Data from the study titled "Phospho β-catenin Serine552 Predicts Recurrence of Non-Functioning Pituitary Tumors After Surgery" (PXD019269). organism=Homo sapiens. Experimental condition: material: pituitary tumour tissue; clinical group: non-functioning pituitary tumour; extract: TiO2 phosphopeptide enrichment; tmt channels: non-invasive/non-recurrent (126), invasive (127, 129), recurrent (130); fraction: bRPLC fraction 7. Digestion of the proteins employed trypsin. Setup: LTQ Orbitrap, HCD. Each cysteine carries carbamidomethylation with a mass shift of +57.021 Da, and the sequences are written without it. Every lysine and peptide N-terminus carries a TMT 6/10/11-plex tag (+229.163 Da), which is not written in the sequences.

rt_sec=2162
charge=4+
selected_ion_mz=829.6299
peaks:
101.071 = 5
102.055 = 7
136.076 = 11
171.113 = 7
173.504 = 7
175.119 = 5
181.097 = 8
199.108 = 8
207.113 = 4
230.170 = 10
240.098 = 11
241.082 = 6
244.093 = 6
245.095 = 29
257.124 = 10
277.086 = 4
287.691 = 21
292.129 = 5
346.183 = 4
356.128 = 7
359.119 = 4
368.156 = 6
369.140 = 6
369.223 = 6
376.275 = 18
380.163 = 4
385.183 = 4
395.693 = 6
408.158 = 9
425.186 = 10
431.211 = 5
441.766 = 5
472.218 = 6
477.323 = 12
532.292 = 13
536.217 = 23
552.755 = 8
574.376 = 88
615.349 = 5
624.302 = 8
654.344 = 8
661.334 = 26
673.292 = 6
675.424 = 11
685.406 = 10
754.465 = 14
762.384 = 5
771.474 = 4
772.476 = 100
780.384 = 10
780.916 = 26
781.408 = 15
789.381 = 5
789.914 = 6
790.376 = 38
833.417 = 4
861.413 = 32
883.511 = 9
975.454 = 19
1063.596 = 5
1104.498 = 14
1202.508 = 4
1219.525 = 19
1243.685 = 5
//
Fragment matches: 376.275 y1 +K, 477.323 y2 +T, 574.376 y3 +P, 287.691 y3²⁺, 675.424 y4 +T, 772.476 y5 +P, 1063.596 y7 +YQ, 654.344 y9²⁺ +PM[Oxidation], 532.292 b4, 661.334 b5 +E, 790.376 b6 +E, 861.413 b7 +A, 975.454 b8 +N, 1104.498 b9 +E, 1219.525 b10 +D, 754.465 y5-H2O, 883.511 y6-NH3, 441.766 y6-H2O²⁺, 1243.685 y9-CH4SO, 1202.508 b10-NH3, 762.384 a6, 833.417 a7, 171.113 int PT-CO, 181.097 int PT-H2O, 199.108 int PT, 244.093 int NE, 245.095 int PM[Oxidation], 257.124 int QQ, 277.086 int M[Oxidation]E, 292.129 int YQ, 359.119 int NED, 385.183 int QQQ, 408.158 int PM[Oxidation]Y, 536.217 int QPM[Oxidation]Y, 101.071 imm(Q), 102.055 imm(E), 136.076 imm(Y), 230.170 intact tag
ID: GSGTEEANEDM[Oxidation]EEQQQPM[Oxidation]YQPTPTK
Confidence: almost certain
PTMs: oxidation on M11 and oxidation on M18; Backbone bonds with an ion: 14 of 24; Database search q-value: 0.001; Species: Homo sapiens